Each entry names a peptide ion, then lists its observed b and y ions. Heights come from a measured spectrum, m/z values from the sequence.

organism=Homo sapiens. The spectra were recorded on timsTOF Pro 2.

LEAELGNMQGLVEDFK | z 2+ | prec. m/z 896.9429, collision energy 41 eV
243.134 | 365 b2
294.181 | 486 y2
314.171 | 472 b3
409.208 | 299 y3
443.214 | 952 b4
538.251 | 999 y4
556.298 | 640 b5
613.319 | 539 b6
637.319 | 571 y5
727.362 | 211 b7
750.403 | 278 y6
807.425 | 977 y7
858.403 | 271 b8
935.483 | 426 y8
986.461 | 318 b9
1043.483 | 67 b10
1066.524 | 246 y9
1156.567 | 93 b11
1180.567 | 435 y10
1237.588 | 567 y11
1255.635 | 189 b12
1350.672 | 320 y12
1384.678 | 146 b13
1479.715 | 177 y13
1499.705 | 80 b14
1550.752 | 164 y14
1646.773 | 75 b15
1679.795 | 64 y15

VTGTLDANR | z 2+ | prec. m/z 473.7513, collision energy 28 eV
289.162 | 100 y2
359.193 | 103 b4
360.199 | 211 y3
472.277 | 59 b5
475.226 | 341 y4
587.304 | 61 b6
588.310 | 251 y5
689.358 | 122 y6
746.379 | 999 y7
847.427 | 186 y8

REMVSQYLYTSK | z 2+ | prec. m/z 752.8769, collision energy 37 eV
286.151 | 717 b2
498.256 | 671 y4
516.260 | 778 b4
611.340 | 587 y5
731.350 | 999 b6
989.494 | 724 y8
1007.498 | 648 b8
1170.561 | 549 b9
1358.641 | 374 b11

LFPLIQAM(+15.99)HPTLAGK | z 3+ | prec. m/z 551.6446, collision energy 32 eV
275.171 | 664 y3
362.211 | 845 y7^2+
489.303 | 697 y5
534.289 | 878 b9^2+
535.277 | 807 y10^2+
582.815 | 571 b10^2+
586.356 | 999 y6
591.819 | 604 y11^2+
648.361 | 851 y12^2+
696.887 | 779 y13^2+
723.415 | 401 y7
725.400 | 390 b13^2+
870.450 | 714 y8
941.487 | 659 y9
1069.546 | 406 y10

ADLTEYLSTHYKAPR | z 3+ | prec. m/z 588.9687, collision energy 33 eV
343.209 | 652 y3
471.304 | 781 y4
536.799 | 459 y9^2+
618.330 | 435 y10^2+
634.367 | 999 y5
682.852 | 513 y11^2+
733.375 | 595 y12^2+
771.426 | 272 y6
959.506 | 41 y8
1072.590 | 238 y9
1235.653 | 285 y10

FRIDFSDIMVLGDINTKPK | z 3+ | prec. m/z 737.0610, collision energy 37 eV
372.261 | 644 y3
441.211 | 726 b7^2+
473.308 | 535 y4
493.287 | 901 y9^2+
497.753 | 775 b8^2+
563.273 | 475 b9^2+
587.351 | 191 y5
612.808 | 737 b10^2+
669.350 | 912 b11^2+
679.356 | 540 b5
700.435 | 393 y6
755.374 | 235 b13^2+
766.388 | 726 b6
815.462 | 388 y7
872.484 | 453 y8
881.415 | 677 b7
896.961 | 770 y16^2+
919.461 | 328 b16^2+
983.509 | 584 b17^2+
985.568 | 999 y9
994.499 | 682 b8
1084.636 | 366 y10
1125.540 | 60 b9
1215.677 | 360 y11
1224.608 | 600 b10
1509.741 | 93 b13

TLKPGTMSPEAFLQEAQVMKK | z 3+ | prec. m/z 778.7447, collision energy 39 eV
215.139 | 513 b2
440.287 | 732 b4
557.284 | 147 b11^2+
611.337 | 617 y10^2+
646.855 | 115 y11^2+
687.360 | 393 b13^2+
704.412 | 600 y6
729.396 | 377 b7
759.903 | 999 y13^2+
803.419 | 584 y14^2+
833.455 | 753 y7
961.514 | 240 y8
996.500 | 715 y18^2+
1042.524 | 388 b10
1060.548 | 633 y19^2+
1074.598 | 224 y9
1113.561 | 355 b11

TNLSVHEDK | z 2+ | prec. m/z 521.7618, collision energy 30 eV
528.241 | 958 y4
627.310 | 631 y5
714.342 | 999 y6
827.426 | 982 y7
896.411 | 909 b8
941.469 | 679 y8

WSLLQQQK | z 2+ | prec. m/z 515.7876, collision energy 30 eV
274.119 | 98 b2
275.171 | 87 y2
387.203 | 109 b3
403.230 | 139 y3
500.287 | 70 b4
531.289 | 494 y4
628.345 | 58 b5
644.373 | 999 y5
756.404 | 65 b6
757.457 | 740 y6
844.489 | 960 y7
884.462 | 47 b7

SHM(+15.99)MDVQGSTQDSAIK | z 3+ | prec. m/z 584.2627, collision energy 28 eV
331.234 | 458 y3
381.703 | 658 y7^2+
418.266 | 565 y4
425.219 | 205 y8^2+
451.678 | 999 b8^2+
495.194 | 803 b9^2+
503.174 | 201 b4
533.293 | 425 y5
618.201 | 420 b5
661.352 | 430 y6
717.269 | 518 b6
762.399 | 668 y7
845.328 | 607 b7
849.431 | 280 y8
906.453 | 939 y9

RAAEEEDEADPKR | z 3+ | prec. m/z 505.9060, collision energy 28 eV
400.267 | 802 y3
428.225 | 999 b4
586.331 | 739 y5
801.337 | 401 b7
830.400 | 718 y7

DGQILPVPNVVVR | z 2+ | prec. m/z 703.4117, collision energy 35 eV
301.114 | 474 b3
414.198 | 662 b4
527.282 | 619 b5
586.367 | 342 y5
624.335 | 221 b6
683.420 | 436 y6
723.404 | 354 b7
782.488 | 243 y7
879.541 | 999 y8
992.625 | 265 y9
1105.709 | 161 y10

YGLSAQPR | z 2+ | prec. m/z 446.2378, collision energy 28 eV
471.267 | 347 y4
492.245 | 259 b5
558.299 | 999 y5
671.383 | 371 y6
728.405 | 818 y7

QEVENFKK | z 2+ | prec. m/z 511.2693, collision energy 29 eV
258.108 | 422 b2
275.208 | 495 y2
357.177 | 527 b3
422.276 | 632 y3
536.319 | 302 y4
665.362 | 999 y5
764.430 | 765 y6
875.426 | 302 b7
893.473 | 50 y7